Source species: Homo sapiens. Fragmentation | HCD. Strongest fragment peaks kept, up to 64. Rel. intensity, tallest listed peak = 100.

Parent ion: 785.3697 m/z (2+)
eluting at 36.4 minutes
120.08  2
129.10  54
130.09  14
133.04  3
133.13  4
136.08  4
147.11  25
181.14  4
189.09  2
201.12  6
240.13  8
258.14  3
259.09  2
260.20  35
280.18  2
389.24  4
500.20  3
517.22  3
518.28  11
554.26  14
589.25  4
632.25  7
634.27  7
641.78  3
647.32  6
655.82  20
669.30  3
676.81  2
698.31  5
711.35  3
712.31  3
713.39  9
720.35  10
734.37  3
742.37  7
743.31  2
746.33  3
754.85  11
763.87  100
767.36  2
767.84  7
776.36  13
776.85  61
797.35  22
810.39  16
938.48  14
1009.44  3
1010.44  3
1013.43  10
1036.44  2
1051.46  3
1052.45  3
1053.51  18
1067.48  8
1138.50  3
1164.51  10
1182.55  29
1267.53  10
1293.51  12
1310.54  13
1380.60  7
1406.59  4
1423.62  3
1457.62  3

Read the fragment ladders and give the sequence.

With m/z 785.3697 and charge 2+, the precursor has a neutral mass of 1568.725 Da.

y fragments, read from the C-terminus, starting with one water and one proton (19.018):
y1 147.11: +128.09 = K
y2 260.20: +113.09 = L/I
y3 389.24: +129.04 = E
y4 518.28: +129.04 = E
y5 647.32: +129.04 = E
y6 810.39: +163.07 = Y
y7 938.48: +128.09 = K
y8 1053.51: +115.03 = D
y9 1182.55: +129.04 = E
Remaining mass between the last y ion and MH+: 387.18 = unidentified residues

In the b series, reading runs from the N-terminus and begins at a proton (1.007):
b(n) 517.22: +516.21 = unidentified residues
b(n) 632.25: +115.03 = D
b(n) 1052.45: +420.20 = unidentified residues
b(n) 1310.54: +258.09 = maybe E + E
b(n) 1423.62: +113.08 = L/I
(MH+ - H2O) less the final b ion: 128.10 = K

Partial sequence: (387.18 Da)EDKYEEELK. L stands for leucine or isoleucine, which have the same mass.

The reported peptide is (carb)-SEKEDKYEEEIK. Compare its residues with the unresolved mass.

387.18 Da is (carb)-SEK, whose residues add up to 387.175.
Calculated mass 1568.721 Da; observed 1568.725 Da.

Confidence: very strong
Identified fragments: 129.10 = y1-H2O, 130.09 = y1-NH3, 136.08 = immonium Y, 147.11 = y1, 240.13 = int. EK-H2O, 258.14 = int. EK, 259.09 = int. EE, 260.20 = y2, 389.24 = y3, 500.20 = b4-NH3, 517.22 = b4, 518.28 = y4, 632.25 = b5, 647.32 = y5, 655.82 = y10++, 711.35 = y11-H2O++, 712.31 = b11++, 720.35 = y11++, 743.31 = b6-NH3, 776.36 = prec-H2O++, 776.85 = prec-NH3++, 810.39 = y6, 938.48 = y7, 1052.45 = b8, 1053.51 = y8, 1182.55 = y9, 1293.51 = b10-NH3, 1310.54 = b10, 1406.59 = b11-NH3, 1423.62 = b11